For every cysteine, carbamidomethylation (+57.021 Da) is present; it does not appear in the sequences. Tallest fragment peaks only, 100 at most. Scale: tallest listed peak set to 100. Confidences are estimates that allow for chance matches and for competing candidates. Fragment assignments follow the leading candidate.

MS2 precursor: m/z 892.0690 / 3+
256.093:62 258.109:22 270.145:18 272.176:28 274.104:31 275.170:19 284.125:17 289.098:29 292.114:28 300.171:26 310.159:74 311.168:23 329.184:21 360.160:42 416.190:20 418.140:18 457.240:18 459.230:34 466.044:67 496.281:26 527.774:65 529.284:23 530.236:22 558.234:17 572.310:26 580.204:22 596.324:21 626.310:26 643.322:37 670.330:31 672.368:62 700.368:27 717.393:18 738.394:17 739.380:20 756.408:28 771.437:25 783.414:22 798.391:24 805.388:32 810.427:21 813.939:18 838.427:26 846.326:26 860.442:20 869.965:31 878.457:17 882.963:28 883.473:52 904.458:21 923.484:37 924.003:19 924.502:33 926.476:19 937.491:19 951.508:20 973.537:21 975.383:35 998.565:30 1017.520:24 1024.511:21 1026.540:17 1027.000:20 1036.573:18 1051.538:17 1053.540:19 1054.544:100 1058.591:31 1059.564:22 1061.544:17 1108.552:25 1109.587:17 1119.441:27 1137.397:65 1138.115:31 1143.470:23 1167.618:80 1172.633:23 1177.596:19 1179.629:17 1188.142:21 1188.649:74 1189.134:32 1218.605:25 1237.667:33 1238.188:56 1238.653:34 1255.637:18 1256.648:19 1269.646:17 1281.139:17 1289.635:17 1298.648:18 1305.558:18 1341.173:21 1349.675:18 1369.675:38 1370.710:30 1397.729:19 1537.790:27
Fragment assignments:
y3 +EGS: 292.114
y6 +CGA: 580.204
b3 +MID: 360.160
b4 +V: 459.230
b5 +L: 572.310
b6 +Q: 700.368
b7 +K(bio): 1054.544
b7++: 527.774
b8 +I: 1167.618
b10 +SD: 1369.675
b12 +PA: 1537.790
y3-H2O: 274.104
First choice: MIDVLQK(bio)ISDPAPATCGACGAEGS, probability 40%
Neutral mass: 2673.185 Da

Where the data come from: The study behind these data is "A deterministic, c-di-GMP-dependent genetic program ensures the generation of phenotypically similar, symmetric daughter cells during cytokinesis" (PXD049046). The specimen is from Myxococcus xanthus. Cells with biotin 100 µM and cephalexin 35 µg/ml for 4 h; RIPA lysis, streptavidin bead enrichment, on-bead trypsin digest, C18 desalting; nanoLC C18 40 min gradient, Orbitrap Exploris 480, data-dependent acquisition. Sample details: material: cells; treatment: biotin 100 µM and cephalexin 35 µg/ml; time: 4 h; medium: 1% CTT liquid medium; extract: streptavidin enrichment of biotinylated proteins, on-bead tryptic digest. Cleaved with trypsin. Instrument used: Orbitrap Exploris 480. Fragmentation used: HCD.